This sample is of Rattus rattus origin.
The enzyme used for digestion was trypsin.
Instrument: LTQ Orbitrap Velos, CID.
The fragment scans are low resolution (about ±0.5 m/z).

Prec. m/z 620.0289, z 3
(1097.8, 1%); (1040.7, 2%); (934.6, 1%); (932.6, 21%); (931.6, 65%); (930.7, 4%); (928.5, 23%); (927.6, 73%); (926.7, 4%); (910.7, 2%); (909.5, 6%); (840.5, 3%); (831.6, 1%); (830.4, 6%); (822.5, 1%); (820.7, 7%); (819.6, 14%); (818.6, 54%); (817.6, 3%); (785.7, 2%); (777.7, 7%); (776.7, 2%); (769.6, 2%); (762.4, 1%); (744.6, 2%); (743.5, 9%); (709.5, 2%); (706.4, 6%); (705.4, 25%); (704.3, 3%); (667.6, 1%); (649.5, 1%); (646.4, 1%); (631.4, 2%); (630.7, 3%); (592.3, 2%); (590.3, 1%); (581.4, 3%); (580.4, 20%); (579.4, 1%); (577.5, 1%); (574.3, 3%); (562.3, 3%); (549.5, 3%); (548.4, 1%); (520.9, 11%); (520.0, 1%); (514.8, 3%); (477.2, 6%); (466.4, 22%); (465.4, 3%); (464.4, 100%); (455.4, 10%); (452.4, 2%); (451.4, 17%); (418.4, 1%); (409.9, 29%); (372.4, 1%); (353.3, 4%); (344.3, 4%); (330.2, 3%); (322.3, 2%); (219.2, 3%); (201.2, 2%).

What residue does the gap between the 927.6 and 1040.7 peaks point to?
gap=113.1; residue=leucine or isoleucine (L/I); residue mass=113.1

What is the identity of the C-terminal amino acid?
Lysine, symbol K.

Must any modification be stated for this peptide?
Yes, the peptide has an iTRAQ 8-plex tag on the N-terminus and an iTRAQ 8-plex tag on K11.

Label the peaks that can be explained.
- 451.4: y1 +K[iTRAQ8plex]
- 580.4: y2 +E
- 743.5: y3 +Y
- 830.4: y4 +S
- 927.6: y5 +P
- 464.4: y5 2+
- 1040.7: y6 +L
- 520.9: y6 2+
- 705.4: b4
- 818.6: b5 +L
- 409.9: b5 2+
- 931.6: b6 +L
- 466.4: b6 2+
- 514.8: b7 2+ +P
- 909.5: y5-H2O
- 455.4: y5-H2O 2+
- 574.3: b3-H2O
- 549.5: b8-H2O 2+
- 452.4: y1 iso1
- 581.4: y2 iso1
- 706.4: b4 iso1
- 744.6: y3 iso1
- 819.6: b5 iso1
- 831.6: y4 iso1
- 910.7: y5-H2O iso1
- 928.5: y5 iso1
- 932.6: b6 iso1

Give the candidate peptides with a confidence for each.
[iTRAQ8plex]-DATLLLPSYEK[iTRAQ8plex]
Chance of being right: 99%

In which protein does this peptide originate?
E3 ubiquitin-protein ligase (Dtx3, A0A0G2JYQ5, Rattus norvegicus), residues 224 to 234.